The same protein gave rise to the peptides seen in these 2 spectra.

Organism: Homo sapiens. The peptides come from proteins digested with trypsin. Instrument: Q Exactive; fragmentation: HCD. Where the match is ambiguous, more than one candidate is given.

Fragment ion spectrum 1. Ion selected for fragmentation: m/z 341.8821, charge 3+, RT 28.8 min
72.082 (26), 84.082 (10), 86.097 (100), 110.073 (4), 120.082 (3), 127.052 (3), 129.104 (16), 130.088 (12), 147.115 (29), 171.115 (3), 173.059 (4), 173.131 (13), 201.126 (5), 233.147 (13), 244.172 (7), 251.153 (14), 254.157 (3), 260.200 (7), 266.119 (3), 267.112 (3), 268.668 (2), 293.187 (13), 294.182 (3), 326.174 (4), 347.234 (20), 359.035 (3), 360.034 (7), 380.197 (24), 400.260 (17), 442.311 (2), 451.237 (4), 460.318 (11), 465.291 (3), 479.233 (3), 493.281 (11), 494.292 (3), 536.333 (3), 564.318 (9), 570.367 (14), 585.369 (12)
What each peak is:
ion	m/z
y1	147.115
y2	260.200
y3	347.234
y4	460.318
b2	251.153
b3	380.197
b4	493.281
b5	564.318
y1-H2O	129.104
y1-NH3	130.088
y4-H2O	442.311
internal LS-CO	173.131
internal LS	201.126
internal HE	267.112
internal HEIA	451.237
Imm-K-NH3	84.082
Imm-L/I	86.097
Imm-H	110.073
ID: LHEIALSIK (high)

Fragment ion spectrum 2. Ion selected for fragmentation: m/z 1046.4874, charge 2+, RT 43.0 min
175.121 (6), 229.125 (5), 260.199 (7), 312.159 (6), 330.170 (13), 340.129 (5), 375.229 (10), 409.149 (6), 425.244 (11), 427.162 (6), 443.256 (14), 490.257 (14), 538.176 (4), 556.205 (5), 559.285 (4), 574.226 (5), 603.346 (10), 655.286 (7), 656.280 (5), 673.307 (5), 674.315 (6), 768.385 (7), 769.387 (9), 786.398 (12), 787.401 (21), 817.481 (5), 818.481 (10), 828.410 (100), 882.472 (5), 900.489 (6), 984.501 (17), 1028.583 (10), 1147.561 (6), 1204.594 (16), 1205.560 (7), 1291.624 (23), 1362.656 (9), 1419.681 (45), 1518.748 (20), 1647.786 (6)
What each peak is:
ion	m/z
y1	175.121
y7	828.410
y9	984.501
y10	1147.561
y11	1204.594
y12	1291.624
y13	1362.656
y14	1419.681
y15	1518.748
y16	1647.786
b3-H2O	340.129
b4-H2O	427.162
b5-H2O	556.205
ID: ENNSEVGASGYGVPGPTWDR (high)

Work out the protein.
ATP-dependent RNA helicase A (DHX9, Q08211).

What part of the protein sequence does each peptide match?
ENNSEVGASGYGVPGPTWDR (122-141), LHEIALSIK (798-806).

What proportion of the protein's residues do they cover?
The protein has 1270 residues and they cover 29 of them (2%).